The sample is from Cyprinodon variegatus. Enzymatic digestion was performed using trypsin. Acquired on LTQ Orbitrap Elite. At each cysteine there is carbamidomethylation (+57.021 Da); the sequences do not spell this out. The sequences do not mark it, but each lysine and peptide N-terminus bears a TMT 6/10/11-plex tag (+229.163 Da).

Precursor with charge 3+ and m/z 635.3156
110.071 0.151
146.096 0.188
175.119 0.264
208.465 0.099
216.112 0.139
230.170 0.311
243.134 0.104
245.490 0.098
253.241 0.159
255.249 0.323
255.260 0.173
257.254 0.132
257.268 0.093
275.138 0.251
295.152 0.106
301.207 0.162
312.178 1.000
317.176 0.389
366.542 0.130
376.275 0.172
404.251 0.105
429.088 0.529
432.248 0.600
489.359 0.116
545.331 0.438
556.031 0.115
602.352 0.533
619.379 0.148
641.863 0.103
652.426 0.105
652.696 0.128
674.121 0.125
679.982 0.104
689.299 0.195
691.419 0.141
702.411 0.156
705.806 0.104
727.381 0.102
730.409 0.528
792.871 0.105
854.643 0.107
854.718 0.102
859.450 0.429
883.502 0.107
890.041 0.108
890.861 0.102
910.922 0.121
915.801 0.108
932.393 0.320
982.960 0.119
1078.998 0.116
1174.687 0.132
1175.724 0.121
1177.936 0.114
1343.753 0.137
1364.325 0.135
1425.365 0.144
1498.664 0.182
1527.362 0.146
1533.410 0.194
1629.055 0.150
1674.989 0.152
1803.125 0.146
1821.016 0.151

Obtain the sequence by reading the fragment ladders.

Precursor m/z = 635.3156, charge = 3+, neutral mass = 1902.925 Da.

y ions: C-terminus first, starting mass water plus a proton (19.018):
y1 175.119: +156.101 = R
y2 312.178: +137.059 = H
y(n) 689.299: +377.121 = a gap, left open
y(n) 932.393: +243.094 = a gap that may be D + Q, or E + N, or G + W (this step gives no order)
From: last y ion; to: whole peptide (MH+); difference: 971.54 = a gap, left open

b ladder, read from the N-terminal end, beginning with a proton (1.007):
b1 301.207: +300.200 = A with the terminal +229.16
b2 432.248: +131.041 = M
b3 545.331: +113.083 = L/I
b4 602.352: +57.021 = G
b5 730.409: +128.057 = Q
b6 859.450: +129.041 = E

From b 859.450, y 932.393 and the neutral mass: 113.10 = L/I

Together the steps give AMLGQEL<gap 243.094><gap 377.121>HR, with each open stretch written as its mass. Leu and Ile weigh the same, so both are written L.

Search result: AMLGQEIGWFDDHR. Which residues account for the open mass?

GW weighs 243.101, for the gap of 243.094.
FDD weighs 377.122, for the gap of 377.121.
Peptide mass: 1902.925 Da (calculated).

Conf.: 99%
Peak assignments:
110.071: imm(H)
175.119: y1
230.170: intact tag
295.152: y2-NH3
301.207: b1
312.178: y2
404.251: a2
432.248: b2
545.331: b3
602.352: b4
689.299: y5
702.411: a5
730.409: b5
859.450: b6
932.393: y7